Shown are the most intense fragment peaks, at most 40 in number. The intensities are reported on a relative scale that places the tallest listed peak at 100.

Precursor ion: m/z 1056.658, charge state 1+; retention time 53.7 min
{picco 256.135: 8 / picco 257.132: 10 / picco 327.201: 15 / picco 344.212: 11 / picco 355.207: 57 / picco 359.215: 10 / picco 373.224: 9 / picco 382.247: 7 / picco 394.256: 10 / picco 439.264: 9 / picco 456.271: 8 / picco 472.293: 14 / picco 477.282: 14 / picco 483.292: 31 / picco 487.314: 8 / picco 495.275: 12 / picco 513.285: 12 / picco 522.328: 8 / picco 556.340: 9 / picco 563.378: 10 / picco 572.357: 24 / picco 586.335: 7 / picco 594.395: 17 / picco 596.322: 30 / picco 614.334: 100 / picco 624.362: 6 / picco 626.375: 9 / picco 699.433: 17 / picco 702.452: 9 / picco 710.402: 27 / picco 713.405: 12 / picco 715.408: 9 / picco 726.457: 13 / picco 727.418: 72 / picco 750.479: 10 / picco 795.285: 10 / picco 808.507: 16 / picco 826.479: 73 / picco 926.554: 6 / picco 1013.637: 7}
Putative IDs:
1. TPGVKMIVVL (near certain)
PTMs: none
Chemical formula: C49H89N11O12S
Calculated monoisotopic mass: 1055.6413 Da
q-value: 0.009
Protein: ATP-citrate synthase (ACLY, P53396)
Residues: 707-716
Precursor neutral mass: 1055.651 Da
Order not shown by the fragments: T1-G3, V9-L10
Peak identities:
702.452  y6
256.135  b3
355.207  b4
483.292  b5
614.334  b6
727.418  b7
826.479  b8
596.322  b6-H2O
710.402  b7-NH3
808.507  b8-H2O
327.201  a4
586.335  a6
699.433  a7
359.215  internal VKM
373.224  internal KMI
382.247  internal PGVK
472.293  internal VKMI
513.285  internal PGVKM
626.375  internal PGVKMI

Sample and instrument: Origin (species): Homo sapiens. Conditions of this sample: material: pancreatic islets; clinical group: non-diabetic donor; treatment: none (untreated); extract: HLA class I-bound peptides (W6/32 immunoprecipitation). Take into account that no protease digestion was applied to these peptides. The data come from timsTOF SCP.